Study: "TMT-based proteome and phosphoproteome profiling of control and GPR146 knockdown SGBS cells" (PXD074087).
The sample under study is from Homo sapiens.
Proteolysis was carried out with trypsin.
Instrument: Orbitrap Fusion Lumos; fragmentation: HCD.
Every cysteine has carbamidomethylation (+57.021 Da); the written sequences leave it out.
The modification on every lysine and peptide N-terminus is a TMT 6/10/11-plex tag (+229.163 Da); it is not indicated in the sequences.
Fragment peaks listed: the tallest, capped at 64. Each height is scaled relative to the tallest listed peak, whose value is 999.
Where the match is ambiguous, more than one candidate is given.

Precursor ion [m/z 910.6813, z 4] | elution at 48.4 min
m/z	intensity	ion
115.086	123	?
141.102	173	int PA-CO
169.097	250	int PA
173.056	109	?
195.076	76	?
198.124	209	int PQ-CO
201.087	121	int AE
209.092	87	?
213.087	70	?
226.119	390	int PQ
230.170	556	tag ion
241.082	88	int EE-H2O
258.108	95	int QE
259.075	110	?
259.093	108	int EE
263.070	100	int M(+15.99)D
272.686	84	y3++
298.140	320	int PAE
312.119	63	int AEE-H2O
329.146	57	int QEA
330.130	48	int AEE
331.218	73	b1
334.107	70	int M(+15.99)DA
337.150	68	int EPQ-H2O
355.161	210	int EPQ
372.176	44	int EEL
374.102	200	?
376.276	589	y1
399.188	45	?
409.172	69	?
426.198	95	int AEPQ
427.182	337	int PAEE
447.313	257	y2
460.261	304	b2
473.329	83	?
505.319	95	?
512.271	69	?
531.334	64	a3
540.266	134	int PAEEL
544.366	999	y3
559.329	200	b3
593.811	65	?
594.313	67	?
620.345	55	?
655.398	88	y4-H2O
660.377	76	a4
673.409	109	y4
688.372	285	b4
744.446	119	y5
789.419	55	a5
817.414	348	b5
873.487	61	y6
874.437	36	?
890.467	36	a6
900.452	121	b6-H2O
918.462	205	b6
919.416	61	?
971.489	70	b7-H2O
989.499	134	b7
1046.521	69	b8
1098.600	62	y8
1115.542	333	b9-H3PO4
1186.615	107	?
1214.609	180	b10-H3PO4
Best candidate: TEVEETAGS(+79.97)VPAEELVEM(+15.99)DAEPQEAEPAK
Estimated confidence: secure
Modified residues: phosphorylation on S9 and oxidation on M18 | Molecular formula: C145[13C]8H246N33[15N]2O62PS | Precursor error: +3.3 ppm | Share of listed intensity explained: 85% | Bonds covered: 15 of 28 | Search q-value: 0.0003 | Protein match: A-kinase anchor protein 12 (AKAP12, Q02952) | Observed mass: 3638.696 Da